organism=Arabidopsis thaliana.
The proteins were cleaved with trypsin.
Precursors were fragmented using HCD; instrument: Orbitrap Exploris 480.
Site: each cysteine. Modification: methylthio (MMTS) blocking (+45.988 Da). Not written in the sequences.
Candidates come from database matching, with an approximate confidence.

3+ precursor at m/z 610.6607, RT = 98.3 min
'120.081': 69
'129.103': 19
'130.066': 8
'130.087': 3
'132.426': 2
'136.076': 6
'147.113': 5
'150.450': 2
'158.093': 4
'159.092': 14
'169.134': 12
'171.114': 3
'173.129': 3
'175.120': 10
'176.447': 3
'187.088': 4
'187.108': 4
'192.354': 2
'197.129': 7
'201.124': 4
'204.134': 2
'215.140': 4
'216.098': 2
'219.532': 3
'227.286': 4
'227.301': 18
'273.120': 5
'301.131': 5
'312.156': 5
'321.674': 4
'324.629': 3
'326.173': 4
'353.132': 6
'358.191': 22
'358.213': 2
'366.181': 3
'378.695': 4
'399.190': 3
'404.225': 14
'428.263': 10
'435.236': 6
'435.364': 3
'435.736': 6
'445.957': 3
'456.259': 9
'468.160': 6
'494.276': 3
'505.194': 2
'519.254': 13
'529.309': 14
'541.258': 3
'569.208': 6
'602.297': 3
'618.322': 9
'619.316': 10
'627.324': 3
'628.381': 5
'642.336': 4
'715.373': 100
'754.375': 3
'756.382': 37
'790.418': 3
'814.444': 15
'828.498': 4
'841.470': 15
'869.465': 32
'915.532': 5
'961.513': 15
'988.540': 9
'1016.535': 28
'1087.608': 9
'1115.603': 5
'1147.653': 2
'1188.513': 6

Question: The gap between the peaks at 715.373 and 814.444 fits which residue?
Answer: The gap equals 99.071 and corresponds to valine (V), which has a residue mass of 99.068.

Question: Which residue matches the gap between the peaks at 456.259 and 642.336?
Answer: Taking the difference yields 186.077, in agreement with tryptophan (W), residue mass 186.079.

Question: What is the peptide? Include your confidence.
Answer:
1) REGLWNLFVPVDSAAR, very high, 99%

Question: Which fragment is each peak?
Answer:
| m/z | ion |
|---|---|
| 175.12 | y1 |
| 404.23 | y4 |
| 519.25 | y5 |
| 618.32 | y6 |
| 715.37 | y7 |
| 358.19 | y7^2+ |
| 814.44 | y8 |
| 961.51 | y9 |
| 456.26 | b4 |
| 642.34 | b5 |
| 321.67 | b5^2+ |
| 756.38 | b6 |
| 378.70 | b6^2+ |
| 869.47 | b7 |
| 435.24 | b7^2+ |
| 1016.54 | b8 |
| 1115.60 | b9 |
| 158.09 | y1-NH3 |
| 428.26 | a4 |
| 841.47 | a7 |
| 988.54 | a8 |
| 1087.61 | a9 |
| 169.13 | internal VP-CO |
| 171.11 | internal GL |
| 197.13 | internal VP |
| 301.13 | internal WN |
| 312.16 | internal PVD |
| 399.19 | internal PVDS |
| 120.08 | immonium F |
| 159.09 | immonium W |
| 435.74 | b7^2+ isotope |